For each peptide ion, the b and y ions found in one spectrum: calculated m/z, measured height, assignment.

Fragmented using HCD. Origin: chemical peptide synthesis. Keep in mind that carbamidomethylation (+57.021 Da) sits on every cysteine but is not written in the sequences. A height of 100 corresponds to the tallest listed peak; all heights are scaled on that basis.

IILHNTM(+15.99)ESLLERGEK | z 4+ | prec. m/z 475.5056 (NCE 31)
#1 (147.1128, 26%) <y1>
#2 (227.1754, 34%) <b2>
#3 (245.1426, 8%) <y4^2>
#4 (366.2060, 17%) <y6^2>
#5 (422.7480, 14%) <y7^2>
#6 (466.2640, 38%) <y8^2>
#7 (489.2780, 7%) <y4>
#8 (520.5876, 100%) <y13^3>
#9 (530.7853, 17%) <y9^2>
#10 (558.2823, 51%) <y14^3>
#11 (595.9770, 42%) <y15^3>
#12 (604.3030, 19%) <y10^2>
#13 (618.3206, 49%) <y5>
#14 (654.8268, 17%) <y11^2>
#15 (711.8483, 73%) <y12^2>
#16 (731.4046, 89%) <y6>
#17 (780.3777, 54%) <y13^2>
#18 (836.9198, 8%) <y14^2>
#19 (844.4887, 43%) <y7>
#20 (931.5208, 26%) <y8>
#21 (1060.5634, 17%) <y9>

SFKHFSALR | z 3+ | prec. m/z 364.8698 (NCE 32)
#1 (175.1190, 57%) <y1>
#2 (235.1077, 6%) <b2>
#3 (250.6344, 4%) <b4^2>
#4 (288.2030, 16%) <y2>
#5 (297.1739, 1%) <y5^2>
#6 (359.2401, 35%) <y3>
#7 (363.2027, 2%) <b3>
#8 (365.7034, 56%) <y6^2>
#9 (367.6847, 1%) <b6^2>
#10 (429.7509, 6%) <y7^2>
#11 (446.2722, 100%) <y4>
#12 (500.2616, 6%) <b4>
#13 (593.3406, 87%) <y5>
#14 (730.3995, 32%) <y6>

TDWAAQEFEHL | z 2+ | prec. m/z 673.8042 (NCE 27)
#1 (132.1019, 7%) <y1>
#2 (217.0819, 32%) <b2>
#3 (269.1608, 32%) <y2>
#4 (398.2034, 11%) <y3>
#5 (403.1612, 51%) <b3>
#6 (437.2087, 2%) <y7^2>
#7 (474.1983, 35%) <b4>
#8 (545.2719, 21%) <y4>
#9 (565.7669, 41%) <y9^2>
#10 (802.3730, 36%) <y6>
#11 (873.4101, 100%) <y7>
#12 (944.4472, 81%) <y8>
#13 (1130.5265, 26%) <y9>
#14 (1245.5535, 2%) <y10>

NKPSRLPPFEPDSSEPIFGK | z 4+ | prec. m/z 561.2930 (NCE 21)
#1 (147.1128, 3%) <y1>
#2 (204.1343, 5%) <y2>
#3 (243.1452, 3%) <b2>
#4 (281.1734, 37%) <y5^2>
#5 (351.2027, 9%) <y3>
#6 (389.2107, 2%) <y7^2>
#7 (397.2376, 3%) <b7^2>
#8 (432.7267, 9%) <y8^2>
#9 (445.7640, 5%) <b8^2>
#10 (489.2527, 5%) <b13^3>
#11 (518.2633, 3%) <b14^3>
#12 (519.2982, 23%) <b9^2>
#13 (538.7666, 44%) <y10^2>
#14 (583.8195, 100%) <b10^2>
#15 (667.3423, 6%) <y18^3>
#16 (689.8593, 30%) <b12^2>
#17 (733.3754, 24%) <b13^2>
#18 (776.8914, 24%) <b14^2>
#19 (777.4141, 24%) <y7>
#20 (841.4127, 17%) <b15^2>
#21 (864.4462, 8%) <y8>
#22 (979.4731, 3%) <y9>
#23 (1076.5259, 3%) <y10>

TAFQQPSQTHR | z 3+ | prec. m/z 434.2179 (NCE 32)
#1 (173.0921, 23%) <b2>
#2 (175.1190, 18%) <y1>
#3 (207.1164, 1%) <y3^2>
#4 (271.1457, 1%) <y4^2>
#5 (312.1779, 9%) <y2>
#6 (314.6617, 2%) <y5^2>
#7 (320.1605, 3%) <b3>
#8 (363.1881, 19%) <y6^2>
#9 (413.2256, 18%) <y3>
#10 (427.2174, 1%) <y7^2>
#11 (448.2191, 5%) <b4>
#12 (491.2467, 1%) <y8^2>
#13 (541.2841, 15%) <y4>
#14 (564.7809, 2%) <y9^2>
#15 (576.2776, 3%) <b5>
#16 (600.2994, 1%) <y10^2>
#17 (628.3162, 21%) <y5>
#18 (725.3689, 100%) <y6>
#19 (853.4275, 21%) <y7>
#20 (981.4861, 2%) <y8>

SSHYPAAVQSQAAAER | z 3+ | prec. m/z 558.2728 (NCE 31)
#1 (175.1190, 14%) <y1>
#2 (188.1030, 1%) <y3^2>
#3 (304.1616, 6%) <y2>
#4 (312.1302, 21%) <b3>
#5 (322.1454, 2%) <b6^2>
#6 (357.6639, 9%) <b7^2>
#7 (366.6854, 1%) <y7^2>
#8 (375.1987, 19%) <y3>
#9 (407.1981, 8%) <b8^2>
#10 (430.7147, 1%) <y8^2>
#11 (446.2358, 49%) <y4>
#12 (471.2274, 5%) <b9^2>
#13 (475.1936, 45%) <b4>
#14 (514.7434, 4%) <b10^2>
#15 (517.2729, 79%) <y5>
#16 (572.2463, 3%) <b5>
#17 (614.2913, 1%) <b12^2>
#18 (643.2834, 16%) <b6>
#19 (645.3315, 36%) <y6>
#20 (714.3206, 94%) <b7>
#21 (732.3635, 100%) <y7>
#22 (813.3890, 42%) <b8>
#23 (860.4221, 35%) <y8>
#24 (941.4476, 8%) <b9>
#25 (959.4905, 1%) <y9>
#26 (1028.4796, 1%) <b10>

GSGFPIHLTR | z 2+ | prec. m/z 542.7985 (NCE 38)
#1 (145.0608, 5%) <b2>
#2 (175.1190, 11%) <y1>
#3 (202.0822, 6%) <b3>
#4 (276.1666, 9%) <y2>
#5 (320.2005, 5%) <y5^2>
#6 (349.1506, 2%) <b4>
#7 (368.7269, 24%) <y6^2>
#8 (389.2507, 17%) <y3>
#9 (442.2610, 2%) <y7^2>
#10 (446.2034, 1%) <b5>
#11 (470.7718, 1%) <y8^2>
#12 (514.2878, 1%) <y9^2>
#13 (526.3096, 43%) <y4>
#14 (559.2875, 1%) <b6>
#15 (639.3937, 16%) <y5>
#16 (696.3464, 1%) <b7>
#17 (736.4464, 100%) <y6>
#18 (809.4304, 1%) <b8>
#19 (883.5148, 2%) <y7>
#20 (940.5363, 4%) <y8>

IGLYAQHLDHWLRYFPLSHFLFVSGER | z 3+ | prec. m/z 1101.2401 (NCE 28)
#1 (175.1190, 80%) <y1>
#2 (284.1969, 43%) <b3>
#3 (783.4148, 54%) <b7>
#4 (802.4282, 20%) <b13^2>
#5 (807.4359, 28%) <y7>
#6 (883.9599, 32%) <b14^2>
#7 (954.5043, 50%) <y8>
#8 (957.4941, 47%) <b15^2>
#9 (1011.5258, 77%) <b9>
#10 (1062.5625, 26%) <b17^2>
#11 (1077.5677, 38%) <y17^2>
#12 (1091.5632, 48%) <y9>
#13 (1146.0973, 88%) <y18^2>
#14 (1178.5953, 32%) <y10>
#15 (1203.6107, 47%) <y19^2>
#16 (1260.1527, 41%) <y20^2>
#17 (1291.6793, 48%) <y11>
#18 (1328.6823, 60%) <y21^2>
#19 (1388.7321, 100%) <y12>

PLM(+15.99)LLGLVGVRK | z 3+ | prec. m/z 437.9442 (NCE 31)
#1 (147.1128, 8%) <y1>
#2 (211.1441, 6%) <b2>
#3 (230.1555, 8%) <y4^2>
#4 (279.6897, 21%) <y5^2>
#5 (358.1795, 23%) <b3>
#6 (364.7425, 6%) <y7^2>
#7 (402.2823, 7%) <y3>
#8 (421.2845, 5%) <y8^2>
#9 (459.3038, 100%) <y4>
#10 (471.2636, 23%) <b4>
#11 (551.3443, 8%) <y10^2>
#12 (558.3722, 50%) <y5>
#13 (584.3477, 4%) <b5>
#14 (641.3691, 31%) <b6>
#15 (671.4563, 5%) <y6>
#16 (728.4777, 27%) <y7>
#17 (754.4532, 11%) <b7>
#18 (841.5618, 7%) <y8>

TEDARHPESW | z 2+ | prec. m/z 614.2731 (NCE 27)
#1 (205.0972, 11%) <y1>
#2 (231.0975, 17%) <b2>
#3 (292.1292, 38%) <y2>
#4 (346.1245, 8%) <b3>
#5 (355.6645, 2%) <b6^2>
#6 (404.1908, 3%) <b7^2>
#7 (421.1718, 2%) <y3>
#8 (441.7145, 10%) <y7^2>
#9 (468.7121, 89%) <b8^2>
#10 (499.2279, 18%) <y8^2>
#11 (512.2281, 70%) <b9^2>
#12 (518.2245, 58%) <y4>
#13 (563.7493, 8%) <y9^2>
#14 (573.2627, 23%) <b5>
#15 (655.2834, 8%) <y5>
#16 (710.3217, 100%) <b6>
#17 (807.3744, 3%) <b7>
#18 (811.3846, 6%) <y6>
#19 (882.4217, 10%) <y7>
#20 (936.4170, 32%) <b8>
#21 (997.4486, 37%) <y8>
#22 (1023.4490, 6%) <b9>
#23 (1126.4912, 2%) <y9>

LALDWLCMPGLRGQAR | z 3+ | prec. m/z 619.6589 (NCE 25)
#1 (185.1284, 34%) <b2>
#2 (298.2125, 7%) <b3>
#3 (413.2395, 14%) <b4>
#4 (427.7514, 11%) <y8^2>
#5 (493.2716, 12%) <y9^2>
#6 (573.2870, 73%) <y10^2>
#7 (599.3188, 9%) <b5>
#8 (629.8290, 71%) <y11^2>
#9 (712.4028, 5%) <b6>
#10 (722.8687, 77%) <y12^2>
#11 (780.3821, 100%) <y13^2>
#12 (836.9241, 82%) <y14^2>
#13 (872.4335, 33%) <b7>
#14 (872.4427, 33%) <y15^2>

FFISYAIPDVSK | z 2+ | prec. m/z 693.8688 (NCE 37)
#1 (147.1128, 5%) <y1>
#2 (234.1448, 15%) <y2>
#3 (295.1441, 43%) <b2>
#4 (333.2133, 26%) <y3>
#5 (408.2282, 2%) <b3>
#6 (448.2402, 5%) <y4>
#7 (495.2602, 2%) <b4>
#8 (545.2930, 100%) <y5>
#9 (658.3770, 11%) <y6>
#10 (729.4141, 10%) <y7>
#11 (892.4775, 5%) <y8>
#12 (979.5095, 11%) <y9>
#13 (1092.5935, 3%) <y10>